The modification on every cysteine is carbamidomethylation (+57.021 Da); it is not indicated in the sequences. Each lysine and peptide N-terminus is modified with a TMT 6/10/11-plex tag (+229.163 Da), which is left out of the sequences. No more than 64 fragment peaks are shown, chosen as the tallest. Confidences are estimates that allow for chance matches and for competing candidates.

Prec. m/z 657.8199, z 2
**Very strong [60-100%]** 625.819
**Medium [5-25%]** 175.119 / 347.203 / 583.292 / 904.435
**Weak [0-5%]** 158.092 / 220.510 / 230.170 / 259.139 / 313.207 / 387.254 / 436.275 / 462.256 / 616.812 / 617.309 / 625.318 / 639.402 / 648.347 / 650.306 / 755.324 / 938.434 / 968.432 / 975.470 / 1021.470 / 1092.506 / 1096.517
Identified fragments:
ion	m/z
y1-NH3	158.09
y1	175.12
tag ion	230.17
y2-NH3	259.14
y3	347.20
precursor-CH4SO(2+)	625.82
b6-CH4SO	904.44
y8	938.43
b6	968.43
b7-CH4SO	975.47
b7-H2O	1021.47
Interpretation: M[Oxidation]QSNFDATR (confidence 0.90)
Modifications: oxidation on M1
Molecular formula: C51[13C]4H88N15[15N]O19S
Cleavages seen: 3 of 8
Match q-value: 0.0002
From protein: Polyribonucleotide nucleotidyltransferase (pnp, A0ABX6NLN8)
Residues: 1-9
Organism: Oceanidesulfovibrio marinus
Measured neutral mass: 1313.625 Da
Order taken from the database: Q2-D6, A7-T8

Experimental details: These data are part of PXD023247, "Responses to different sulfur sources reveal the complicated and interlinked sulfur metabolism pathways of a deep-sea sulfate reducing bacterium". This one is from Oceanidesulfovibrio marinus. Sample conditions: run type: fraction series; strain: CS1; material: cells. Protease used: trypsin. Acquisition details: instrument Q Exactive Plus, fragmentation HCD.